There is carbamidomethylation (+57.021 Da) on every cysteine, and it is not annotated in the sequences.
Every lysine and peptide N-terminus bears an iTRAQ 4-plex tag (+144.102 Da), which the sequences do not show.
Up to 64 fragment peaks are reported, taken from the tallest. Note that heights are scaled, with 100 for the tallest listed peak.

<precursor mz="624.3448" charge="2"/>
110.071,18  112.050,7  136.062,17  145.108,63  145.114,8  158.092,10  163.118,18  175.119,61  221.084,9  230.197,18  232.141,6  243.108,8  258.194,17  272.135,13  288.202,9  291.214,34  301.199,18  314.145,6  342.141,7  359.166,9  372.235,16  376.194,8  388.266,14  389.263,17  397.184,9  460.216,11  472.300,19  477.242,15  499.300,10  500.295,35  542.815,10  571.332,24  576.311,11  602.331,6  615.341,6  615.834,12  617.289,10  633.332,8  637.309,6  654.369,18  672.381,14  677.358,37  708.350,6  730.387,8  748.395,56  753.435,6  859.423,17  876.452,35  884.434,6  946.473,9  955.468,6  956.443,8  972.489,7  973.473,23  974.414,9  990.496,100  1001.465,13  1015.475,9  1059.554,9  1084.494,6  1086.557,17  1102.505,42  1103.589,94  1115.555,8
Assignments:
175.119,y1+ +R
376.194,y3+ +SN
477.242,y4+ +T
576.311,y5+ +V
677.358,y6+ +T
748.395,y7+ +A
876.452,y8+ +Q
990.496,y9+ +N
258.194,b1+ +L
372.235,b2+ +N
500.295,b3+ +Q
571.332,b4+ +A
672.381,b5+ +T
158.092,y1-NH3+
272.135,y2-NH3+
359.166,y3-NH3+
460.216,y4-NH3+
730.387,y7-H2O+
859.423,y8-NH3+
972.489,y9-H2O+
973.473,y9-NH3+
654.369,b5-H2O+
753.435,b6-H2O+
230.197,a1+
472.300,a3+
615.341,precursor-H2O++
615.834,precursor-NH3++
243.108,int. NQ
314.145,int. NQA
145.108,intact tag
Best match: LNQATVTSNR, probability 99%
Elemental formula: C48[13C]3H90N17[15N]O18 | Intensity explained: 59% | Cleavages seen: 8 of 9 | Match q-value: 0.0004 | Residues whose order the peaks leave open: S8-N9

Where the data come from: The sample derives from Mus musculus. Experimental condition: material: sperm; itraq mix: Cmtm4 knockout and wild type. Digestion protease: trypsin. Spectrometer: Q Exactive.